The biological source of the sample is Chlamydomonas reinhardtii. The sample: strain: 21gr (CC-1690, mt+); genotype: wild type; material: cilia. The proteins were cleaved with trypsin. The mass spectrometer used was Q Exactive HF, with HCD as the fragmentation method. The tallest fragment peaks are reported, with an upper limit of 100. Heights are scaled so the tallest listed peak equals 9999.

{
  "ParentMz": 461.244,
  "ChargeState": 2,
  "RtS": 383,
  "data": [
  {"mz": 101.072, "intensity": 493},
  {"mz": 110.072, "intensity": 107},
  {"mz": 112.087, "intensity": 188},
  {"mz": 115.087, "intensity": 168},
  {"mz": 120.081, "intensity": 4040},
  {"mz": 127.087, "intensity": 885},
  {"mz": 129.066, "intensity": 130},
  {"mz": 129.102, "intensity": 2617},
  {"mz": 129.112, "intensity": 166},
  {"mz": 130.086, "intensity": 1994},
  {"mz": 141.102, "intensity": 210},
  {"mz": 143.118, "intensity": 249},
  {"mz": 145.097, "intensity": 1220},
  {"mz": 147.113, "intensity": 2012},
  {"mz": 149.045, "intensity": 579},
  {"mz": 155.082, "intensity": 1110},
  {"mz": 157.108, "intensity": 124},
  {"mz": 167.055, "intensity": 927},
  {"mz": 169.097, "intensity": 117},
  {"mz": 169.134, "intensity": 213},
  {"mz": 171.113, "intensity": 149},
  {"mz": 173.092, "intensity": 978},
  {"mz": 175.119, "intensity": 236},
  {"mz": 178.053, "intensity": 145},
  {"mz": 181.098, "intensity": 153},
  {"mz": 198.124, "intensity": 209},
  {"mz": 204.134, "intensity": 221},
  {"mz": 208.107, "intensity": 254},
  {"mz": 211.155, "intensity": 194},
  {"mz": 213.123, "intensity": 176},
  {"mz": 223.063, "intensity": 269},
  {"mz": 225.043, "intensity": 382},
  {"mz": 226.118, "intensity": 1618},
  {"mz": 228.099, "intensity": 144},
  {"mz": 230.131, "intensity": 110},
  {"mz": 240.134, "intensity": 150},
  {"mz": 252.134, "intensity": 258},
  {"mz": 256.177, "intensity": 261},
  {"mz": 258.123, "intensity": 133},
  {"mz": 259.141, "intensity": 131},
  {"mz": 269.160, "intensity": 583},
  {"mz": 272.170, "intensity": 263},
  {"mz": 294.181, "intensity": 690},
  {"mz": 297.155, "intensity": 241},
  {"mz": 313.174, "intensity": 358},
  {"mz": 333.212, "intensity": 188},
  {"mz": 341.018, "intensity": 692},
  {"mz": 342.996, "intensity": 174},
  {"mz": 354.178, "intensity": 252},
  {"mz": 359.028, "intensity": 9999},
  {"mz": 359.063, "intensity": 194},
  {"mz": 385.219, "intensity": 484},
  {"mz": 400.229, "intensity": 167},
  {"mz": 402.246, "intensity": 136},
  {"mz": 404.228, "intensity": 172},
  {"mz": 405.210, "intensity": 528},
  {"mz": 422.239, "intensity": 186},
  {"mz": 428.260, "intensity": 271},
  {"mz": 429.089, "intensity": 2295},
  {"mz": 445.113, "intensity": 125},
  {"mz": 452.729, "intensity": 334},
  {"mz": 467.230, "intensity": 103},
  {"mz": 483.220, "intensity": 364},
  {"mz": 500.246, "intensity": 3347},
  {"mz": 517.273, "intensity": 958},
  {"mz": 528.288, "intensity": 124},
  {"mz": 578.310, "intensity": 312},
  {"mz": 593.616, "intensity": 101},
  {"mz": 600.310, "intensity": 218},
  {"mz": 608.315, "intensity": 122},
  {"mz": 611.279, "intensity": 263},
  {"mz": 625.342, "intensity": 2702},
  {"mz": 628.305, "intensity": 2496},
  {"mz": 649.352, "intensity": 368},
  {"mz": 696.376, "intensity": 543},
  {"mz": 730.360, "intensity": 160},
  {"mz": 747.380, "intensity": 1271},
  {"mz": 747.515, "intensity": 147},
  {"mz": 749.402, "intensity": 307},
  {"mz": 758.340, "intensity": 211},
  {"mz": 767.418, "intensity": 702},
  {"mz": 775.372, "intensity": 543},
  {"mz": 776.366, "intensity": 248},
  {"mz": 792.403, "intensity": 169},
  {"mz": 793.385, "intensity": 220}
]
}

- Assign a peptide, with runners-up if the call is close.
    RVEDQFK 0.99

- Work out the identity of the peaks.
  imm(F)	120.08
b(4)+	500.25
y(1)-H2O+	129.10
b(5)+	628.31
y(1)+	147.11
y(1)-NH3+	130.09
a(6)+	747.38
y(2)+	294.18
b(6)+	775.37
y(3)-NH3+	405.21
imm(Q)	101.07
b(3)+	385.22
b(4)-NH3+	483.22
parent-NH3++	452.73
b(5)-NH3+	611.28
b(2)+	256.18
a(5)+	600.31
b(6)-NH3+	758.34
imm(R-NH3)	112.09
y(3)+	422.24
y(3)-H2O+	404.23
a(1)+	129.11

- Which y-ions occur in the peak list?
  y1, y2 and y3.

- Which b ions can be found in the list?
  b2, b3, b4, b5 and b6.